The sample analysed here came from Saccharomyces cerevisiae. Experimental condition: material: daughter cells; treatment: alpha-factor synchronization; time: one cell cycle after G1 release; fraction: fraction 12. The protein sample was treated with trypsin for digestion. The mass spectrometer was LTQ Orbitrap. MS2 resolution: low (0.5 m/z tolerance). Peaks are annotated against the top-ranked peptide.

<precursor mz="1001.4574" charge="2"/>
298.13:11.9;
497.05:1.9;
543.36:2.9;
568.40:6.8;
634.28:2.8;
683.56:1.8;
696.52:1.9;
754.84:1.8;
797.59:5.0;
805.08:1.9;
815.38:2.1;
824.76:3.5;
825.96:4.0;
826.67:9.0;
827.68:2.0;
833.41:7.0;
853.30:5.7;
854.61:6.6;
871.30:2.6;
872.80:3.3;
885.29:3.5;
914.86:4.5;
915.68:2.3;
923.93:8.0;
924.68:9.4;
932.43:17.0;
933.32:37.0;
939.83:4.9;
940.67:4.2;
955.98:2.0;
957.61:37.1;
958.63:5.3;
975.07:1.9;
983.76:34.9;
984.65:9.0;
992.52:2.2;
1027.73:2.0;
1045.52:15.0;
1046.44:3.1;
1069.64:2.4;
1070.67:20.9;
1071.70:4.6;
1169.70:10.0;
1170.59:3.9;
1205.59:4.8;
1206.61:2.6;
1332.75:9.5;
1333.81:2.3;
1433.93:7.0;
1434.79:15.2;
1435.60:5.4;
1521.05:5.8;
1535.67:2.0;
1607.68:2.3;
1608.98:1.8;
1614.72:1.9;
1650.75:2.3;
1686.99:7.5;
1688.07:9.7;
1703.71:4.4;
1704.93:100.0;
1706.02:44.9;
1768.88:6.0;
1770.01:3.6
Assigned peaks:
568.40: y5
683.56: y6 +D
797.59: y7 +N
957.61: y8 +C(cam)
1070.67: y9 +I
1169.70: y10 +V
1332.75: y11 +Y
1433.93: y12 +T
1607.68: y14 +SS
1704.93: y15 +P
853.30: y15++
933.32: y16++ +C(cam)
298.13: b2 +HC(cam)
833.41: b7
932.43: b8 +V
1045.52: b9 +I
1205.59: b10 +C(cam)
1434.79: b12 +ND
1535.67: b13 +T
1686.99: y15-H2O
1688.07: y15-NH3
923.93: y16-H2O++
815.38: b7-H2O
992.52: prec-H2O++
958.63: y8 isotope
1046.44: b9 isotope
1071.70: y9 isotope
1170.59: y10 isotope
1206.61: b10 isotope
1333.81: y11 isotope
1435.60: b12 isotope
1706.02: y15 isotope
Candidate peptides:
1. HC(cam)PSSTYVIC(cam)NDTNLSK(+6) (0.99)
Modifications: carbamidomethylation on C2, carbamidomethylation on C10 and a heavy SILAC label on K17
Chemical formula: C76[13C]6H130N24O30S2
Monoisotopic mass: 2000.9027 Da
Bond coverage: 12 of 16
Protein: Pentafunctional AROM polypeptide (ARO1, P08566)
Position in protein: 32-48
Precursor neutral mass: 2000.900 Da
Order not shown by the fragments: N14-K17